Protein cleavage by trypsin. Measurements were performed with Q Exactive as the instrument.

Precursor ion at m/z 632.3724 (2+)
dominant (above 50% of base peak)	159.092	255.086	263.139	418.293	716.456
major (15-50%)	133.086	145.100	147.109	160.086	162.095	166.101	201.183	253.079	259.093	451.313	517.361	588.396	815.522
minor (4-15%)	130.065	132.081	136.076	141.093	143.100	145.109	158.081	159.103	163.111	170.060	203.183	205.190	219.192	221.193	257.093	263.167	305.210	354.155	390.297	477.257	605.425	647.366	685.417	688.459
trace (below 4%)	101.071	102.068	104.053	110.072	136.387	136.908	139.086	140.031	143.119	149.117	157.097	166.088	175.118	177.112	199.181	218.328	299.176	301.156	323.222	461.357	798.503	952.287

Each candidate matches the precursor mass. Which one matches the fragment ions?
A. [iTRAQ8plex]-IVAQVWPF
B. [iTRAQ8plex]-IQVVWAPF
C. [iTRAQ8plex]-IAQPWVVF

A

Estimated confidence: high, 99%
Explained peaks:
| m/z | ion |
|---|---|
| 101.071 | Imm-Q |
| 159.092 | Imm-W |
| 263.139 | y(2) |
| 305.210 | intact tag |
| 390.297 | a(1) |
| 418.293 | b(1) |
| 517.361 | b(2) |
| 588.396 | b(3) |
| 688.459 | a(4) |
| 716.456 | b(4) |
| 798.503 | b(5)-NH3 |
| 815.522 | b(5) |